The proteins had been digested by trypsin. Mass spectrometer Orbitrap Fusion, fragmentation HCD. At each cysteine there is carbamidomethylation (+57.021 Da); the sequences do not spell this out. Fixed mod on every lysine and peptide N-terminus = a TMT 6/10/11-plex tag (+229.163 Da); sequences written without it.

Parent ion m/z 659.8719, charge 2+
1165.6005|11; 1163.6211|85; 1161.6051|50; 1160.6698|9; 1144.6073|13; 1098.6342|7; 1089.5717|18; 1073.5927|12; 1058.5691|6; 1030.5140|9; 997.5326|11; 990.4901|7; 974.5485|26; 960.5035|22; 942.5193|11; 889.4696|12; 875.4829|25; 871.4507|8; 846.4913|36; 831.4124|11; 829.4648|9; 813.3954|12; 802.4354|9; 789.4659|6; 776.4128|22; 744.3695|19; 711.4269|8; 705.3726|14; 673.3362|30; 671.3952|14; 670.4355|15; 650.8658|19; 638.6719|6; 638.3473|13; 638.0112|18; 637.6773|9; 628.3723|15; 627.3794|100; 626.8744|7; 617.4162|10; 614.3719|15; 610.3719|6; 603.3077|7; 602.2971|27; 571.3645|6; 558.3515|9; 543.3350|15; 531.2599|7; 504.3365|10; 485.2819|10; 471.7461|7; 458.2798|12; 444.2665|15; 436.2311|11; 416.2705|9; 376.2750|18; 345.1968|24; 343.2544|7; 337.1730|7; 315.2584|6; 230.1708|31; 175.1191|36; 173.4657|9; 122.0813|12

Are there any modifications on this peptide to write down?
None to report.

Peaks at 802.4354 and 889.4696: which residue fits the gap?
The difference is 87.0342, which corresponds to serine (S), residue mass 87.0320.

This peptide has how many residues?
It contains 11 residues.

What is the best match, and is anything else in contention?
DVVAGMSALAR (prob. 99%)

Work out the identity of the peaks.
- 175.1191: y1
- 705.3726: y7
- 776.4128: y8
- 875.4829: y9
- 974.5485: y10
- 345.1968: b1
- 444.2665: b2
- 543.3350: b3
- 614.3719: b4
- 671.3952: b5
- 802.4354: b6
- 889.4696: b7
- 960.5035: b8
- 1073.5927: b9
- 871.4507: b7-H2O
- 416.2705: a2
- 650.8658: precursor-H2O++
- 230.1708: intact tag

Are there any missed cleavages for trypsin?
Missed cleavages: none.

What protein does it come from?
AAA+ ATPase domain-containing protein (CHLRE_17g747247v5, A0A2K3CS49), residues 294 to 304.

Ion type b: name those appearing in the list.
b1, b2, b3, b4, b5, b6, b7, b8 and b9.

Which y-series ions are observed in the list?
y1, y7, y8, y9 and y10.